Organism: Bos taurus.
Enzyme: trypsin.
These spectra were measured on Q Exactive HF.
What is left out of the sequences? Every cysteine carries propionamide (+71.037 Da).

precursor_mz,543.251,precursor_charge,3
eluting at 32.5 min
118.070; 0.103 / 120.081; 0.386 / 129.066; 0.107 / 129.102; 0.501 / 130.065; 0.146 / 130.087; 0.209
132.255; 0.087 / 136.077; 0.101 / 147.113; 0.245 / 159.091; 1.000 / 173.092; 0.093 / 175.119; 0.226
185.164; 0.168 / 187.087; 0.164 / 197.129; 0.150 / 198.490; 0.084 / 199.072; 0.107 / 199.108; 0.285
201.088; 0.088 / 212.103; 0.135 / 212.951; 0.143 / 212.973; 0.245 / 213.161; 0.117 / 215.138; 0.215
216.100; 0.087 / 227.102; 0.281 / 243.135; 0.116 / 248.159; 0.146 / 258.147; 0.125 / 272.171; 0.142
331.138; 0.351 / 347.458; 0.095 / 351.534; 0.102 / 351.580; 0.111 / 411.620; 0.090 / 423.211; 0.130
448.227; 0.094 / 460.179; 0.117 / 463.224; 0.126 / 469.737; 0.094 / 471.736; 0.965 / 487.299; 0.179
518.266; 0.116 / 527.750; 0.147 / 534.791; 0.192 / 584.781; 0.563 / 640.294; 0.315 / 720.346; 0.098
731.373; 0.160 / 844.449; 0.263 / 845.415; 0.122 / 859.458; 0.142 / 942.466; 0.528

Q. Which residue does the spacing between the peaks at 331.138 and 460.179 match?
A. Here the gap is 129.041, a match for glutamate (E) with its residue mass of 129.043.

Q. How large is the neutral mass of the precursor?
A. A neutral mass of 1626.731 Da follows from (m/z − 1.00728) × 3.

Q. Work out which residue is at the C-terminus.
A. Arginine, R.

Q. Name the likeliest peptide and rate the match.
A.
* SGWEPEPNEDSKPR, almost certain

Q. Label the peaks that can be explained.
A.
immonium W 159.09
y8^2 471.74
y10^2 584.78
y8 942.47
b3 331.14
y11-H2O^2 640.29
internal-EP-CO 199.11
internal-EP 227.10
y1 175.12
y4 487.30
y6 731.37
y9-NH3^2 527.75
y2 272.17
internal-PN 212.10
y7^2 423.21
y8-NH3^2 463.22
y7 845.42
b4 460.18

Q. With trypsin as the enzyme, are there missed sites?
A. No.

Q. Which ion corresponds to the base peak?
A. The peak at m/z 159.091 is assigned to immonium W, which represents the immonium ion of tryptophan.

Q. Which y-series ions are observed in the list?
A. y1, y2, y4, y6, y7, y8 and y10.

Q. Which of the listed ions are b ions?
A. b3 and b4.